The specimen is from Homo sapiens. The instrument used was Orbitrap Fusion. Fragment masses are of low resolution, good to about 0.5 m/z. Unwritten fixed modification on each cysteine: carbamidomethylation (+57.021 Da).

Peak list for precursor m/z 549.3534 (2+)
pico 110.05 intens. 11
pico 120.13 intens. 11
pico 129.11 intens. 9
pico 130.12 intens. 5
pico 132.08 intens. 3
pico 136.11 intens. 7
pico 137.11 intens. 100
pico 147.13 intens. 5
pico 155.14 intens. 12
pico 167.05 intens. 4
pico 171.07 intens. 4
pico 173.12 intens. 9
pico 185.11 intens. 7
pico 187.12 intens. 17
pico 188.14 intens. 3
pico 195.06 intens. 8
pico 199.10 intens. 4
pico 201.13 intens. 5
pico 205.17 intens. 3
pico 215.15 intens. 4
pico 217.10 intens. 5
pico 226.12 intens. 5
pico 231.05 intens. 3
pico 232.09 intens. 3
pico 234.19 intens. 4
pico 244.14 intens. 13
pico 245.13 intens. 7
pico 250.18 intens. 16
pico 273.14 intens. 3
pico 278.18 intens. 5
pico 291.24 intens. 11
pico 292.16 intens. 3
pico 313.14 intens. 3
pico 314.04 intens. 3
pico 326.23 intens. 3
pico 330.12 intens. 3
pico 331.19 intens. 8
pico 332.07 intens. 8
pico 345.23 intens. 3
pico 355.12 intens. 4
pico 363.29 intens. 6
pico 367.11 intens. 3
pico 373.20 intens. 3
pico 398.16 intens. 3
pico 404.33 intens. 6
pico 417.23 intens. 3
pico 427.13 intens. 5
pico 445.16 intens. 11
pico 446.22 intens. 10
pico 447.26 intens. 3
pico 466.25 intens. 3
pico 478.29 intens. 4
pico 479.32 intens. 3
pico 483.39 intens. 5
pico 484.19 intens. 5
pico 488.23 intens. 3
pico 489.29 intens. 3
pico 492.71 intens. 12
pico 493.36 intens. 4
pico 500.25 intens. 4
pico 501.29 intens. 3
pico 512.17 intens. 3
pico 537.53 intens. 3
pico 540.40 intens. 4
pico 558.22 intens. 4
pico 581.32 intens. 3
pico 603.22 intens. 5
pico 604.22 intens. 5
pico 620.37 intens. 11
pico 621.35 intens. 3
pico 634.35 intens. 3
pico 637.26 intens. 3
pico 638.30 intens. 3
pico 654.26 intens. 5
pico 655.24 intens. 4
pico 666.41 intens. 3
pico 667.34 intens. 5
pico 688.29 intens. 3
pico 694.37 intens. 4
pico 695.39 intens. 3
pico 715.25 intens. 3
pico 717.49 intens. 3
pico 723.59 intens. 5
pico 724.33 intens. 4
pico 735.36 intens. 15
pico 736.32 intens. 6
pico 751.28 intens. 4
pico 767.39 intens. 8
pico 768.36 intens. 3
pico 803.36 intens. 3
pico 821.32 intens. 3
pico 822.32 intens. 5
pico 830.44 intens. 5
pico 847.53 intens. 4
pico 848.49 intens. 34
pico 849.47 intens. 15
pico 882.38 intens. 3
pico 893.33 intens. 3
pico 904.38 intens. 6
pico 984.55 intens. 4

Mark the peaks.
155.14  y1
291.24  y2
404.33  y3
620.37  y5
735.36  y6
848.49  y7
984.55  y8
492.71  y8 2+
250.18  b2
363.29  b3
478.29  b4
694.37  b6
137.11  y1-H2O
717.49  y6-H2O
830.44  y7-H2O
345.23  b3-H2O
621.35  y5 iso1
736.32  y6 iso1
849.47  y7 iso1

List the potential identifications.
1. LK(+8)IDSEIK(+8)K(+8)	99%

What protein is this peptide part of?
Zinc finger CCCH domain-containing protein 11A (ZC3H11A, O75152), residues 434 to 442.